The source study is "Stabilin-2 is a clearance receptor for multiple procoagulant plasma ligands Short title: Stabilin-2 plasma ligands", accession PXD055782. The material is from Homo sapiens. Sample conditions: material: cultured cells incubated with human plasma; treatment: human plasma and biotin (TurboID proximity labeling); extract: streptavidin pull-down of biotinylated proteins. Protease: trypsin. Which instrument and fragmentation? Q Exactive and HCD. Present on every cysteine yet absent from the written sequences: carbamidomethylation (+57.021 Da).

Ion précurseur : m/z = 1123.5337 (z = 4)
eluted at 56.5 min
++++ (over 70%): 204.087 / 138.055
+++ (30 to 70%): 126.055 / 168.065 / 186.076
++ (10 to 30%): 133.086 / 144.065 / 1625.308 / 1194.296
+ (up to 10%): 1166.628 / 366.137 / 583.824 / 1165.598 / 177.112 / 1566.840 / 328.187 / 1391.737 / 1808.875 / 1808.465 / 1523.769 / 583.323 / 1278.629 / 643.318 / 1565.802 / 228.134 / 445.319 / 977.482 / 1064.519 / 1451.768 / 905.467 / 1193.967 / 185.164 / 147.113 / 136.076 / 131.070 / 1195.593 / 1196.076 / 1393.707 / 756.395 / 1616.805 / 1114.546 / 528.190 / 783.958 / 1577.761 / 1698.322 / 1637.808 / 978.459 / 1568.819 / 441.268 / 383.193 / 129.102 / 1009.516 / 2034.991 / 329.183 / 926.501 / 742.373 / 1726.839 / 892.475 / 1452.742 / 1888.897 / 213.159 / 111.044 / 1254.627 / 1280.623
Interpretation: VIDLWDLAQSANLTDKELEAFREELK, glycosylated (about 1445 Da of glycan, composition uncertain) (prob. 0.90)
Marked peaks: HexNAc oxonium (204.087), HexNAc fragment oxonium (138.055), HexNAc-2H2O oxonium (168.065), HexNAc-H2O oxonium (186.076), HexNAc fragment oxonium (144.065), Y1++ (1625.308), HexHexNAc oxonium (366.137), b3 (328.187), y11 (1391.737), b14-NH3 (1523.769), internal-NL (228.134), a2 (185.164), y1 (147.113), b11-NH3 (1195.593), Hex2HexNAc oxonium (528.190), b15-H2O (1637.808), b4 (441.268), y1-H2O (129.102), y5-NH3++ (329.183), b8 (926.501), b6 (742.373), Y2++ (1726.839), y7 (892.475), Y4++ (1888.897), b2 (213.159)